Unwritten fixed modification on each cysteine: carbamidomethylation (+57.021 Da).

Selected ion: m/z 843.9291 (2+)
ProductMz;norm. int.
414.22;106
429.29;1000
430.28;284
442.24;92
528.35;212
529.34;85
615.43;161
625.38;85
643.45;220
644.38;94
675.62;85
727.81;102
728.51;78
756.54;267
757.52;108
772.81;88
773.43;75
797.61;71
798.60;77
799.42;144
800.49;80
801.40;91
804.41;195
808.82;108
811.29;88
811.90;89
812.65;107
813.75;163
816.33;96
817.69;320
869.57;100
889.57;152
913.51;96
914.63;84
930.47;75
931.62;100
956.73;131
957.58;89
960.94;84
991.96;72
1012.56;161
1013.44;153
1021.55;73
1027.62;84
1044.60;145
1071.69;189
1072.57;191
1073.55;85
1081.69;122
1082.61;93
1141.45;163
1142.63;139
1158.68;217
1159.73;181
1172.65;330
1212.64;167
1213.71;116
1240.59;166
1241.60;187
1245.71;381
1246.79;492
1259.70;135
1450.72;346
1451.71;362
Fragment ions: 414.22 a5 | 429.29 y4 | 430.28 y4+i | 442.24 b5 | 528.35 y5 | 529.34 b6 | 625.38 y6-H2O | 643.45 y6 | 644.38 y6+i | 756.54 y7 | 757.52 y7+i | 869.57 y8 | 913.51 b10-H2O | 931.62 b10 | 956.73 y9 | 957.58 y9+i | 1044.60 b11 | 1071.69 y10 | 1158.68 y11 | 1159.73 y11+i | 1240.59 b13-H2O | 1245.71 y12
Match: AAEGISSDSLLS(fo)VPGQK (very likely)
Molecular formula: C71H119N19O28
Calculated monoisotopic mass: 1685.8472 Da
Error: -2.1 ppm
Intensity explained: 42%
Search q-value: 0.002
Order not shown by the fragments: A1-I5, P14-K17

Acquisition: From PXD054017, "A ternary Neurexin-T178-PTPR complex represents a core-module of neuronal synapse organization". Species in the dataset: Mus musculus and Rattus norvegicus. Recorded for this sample: material: brain membrane fraction; genotype: NRX3 knockout; treatment: affinity purification with anti-NRX3; method: Orbitrap Elite, CID top10. Enzyme: trypsin. Fragmentation by CID. Expect fragment mass errors of up to 0.5 m/z.